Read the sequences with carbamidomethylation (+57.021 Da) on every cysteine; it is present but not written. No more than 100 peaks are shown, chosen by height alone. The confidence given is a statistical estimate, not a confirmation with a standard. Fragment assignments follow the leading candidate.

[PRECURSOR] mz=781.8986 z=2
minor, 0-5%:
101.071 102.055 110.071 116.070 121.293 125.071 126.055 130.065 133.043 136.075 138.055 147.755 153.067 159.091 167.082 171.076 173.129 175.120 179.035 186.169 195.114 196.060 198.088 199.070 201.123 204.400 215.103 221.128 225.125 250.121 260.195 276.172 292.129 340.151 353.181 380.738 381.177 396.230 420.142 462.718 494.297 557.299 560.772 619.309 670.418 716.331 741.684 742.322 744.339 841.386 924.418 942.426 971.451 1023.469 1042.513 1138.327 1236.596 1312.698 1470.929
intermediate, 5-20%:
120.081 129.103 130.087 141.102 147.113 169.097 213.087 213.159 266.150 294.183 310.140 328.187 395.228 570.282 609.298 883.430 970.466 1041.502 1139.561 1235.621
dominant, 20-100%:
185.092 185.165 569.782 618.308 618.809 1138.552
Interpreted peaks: 120.081 = imm. F; 129.103 = y1-18; 130.087 = y1-17; 141.102 = int. PA-28; 147.113 = y1; 169.097 = int. PA; 173.129 = int. VT-28; 185.092 = int. DP-28; 185.165 = a2; 186.169 = a2+i; 195.114 = int. PP; 201.123 = int. VT; 213.087 = int. DP; 213.159 = b2; 215.103 = int. VD; 266.150 = int. PPA; 276.172 = y2-18; 294.183 = y2; 310.140 = int. DPP; 328.187 = b3; 353.181 = int. PPAS; 381.177 = int. DPPA; 395.228 = y3; 396.230 = y3+i; 494.297 = y4; 560.772 = y11-18(2+); 569.782 = y11(2+); 570.282 = y11(2+)+i; 609.298 = y12-18(2+); 618.308 = y12(2+); 618.809 = y12(2+)+i; 619.309 = y12(2+)+2i; 883.430 = y8; 970.466 = y9; 1041.502 = y10; 1042.513 = y10+i; 1138.552 = y11; 1139.561 = y11+i
Top hit: LVDPPASGSNMVTFK - 99%
Elemental formula: C69H111N17O22S | Calculated monoisotopic mass: 1561.7810 Da | Precursor mass error: +1.0 ppm | Bonds covered: 10 of 14 | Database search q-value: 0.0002 | From protein: Transferrin receptor protein 1 (tfr1a, A0A1S3QWQ7) | Species: Salmo salar | Precursor neutral mass: 1561.783 Da

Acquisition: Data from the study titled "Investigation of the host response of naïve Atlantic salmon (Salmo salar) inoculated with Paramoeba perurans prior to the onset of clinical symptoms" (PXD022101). Derived from Salmo salar. Sample details: material: blood serum. The proteins underwent trypsin digestion. Mass spectrometer Q Exactive, fragmentation HCD.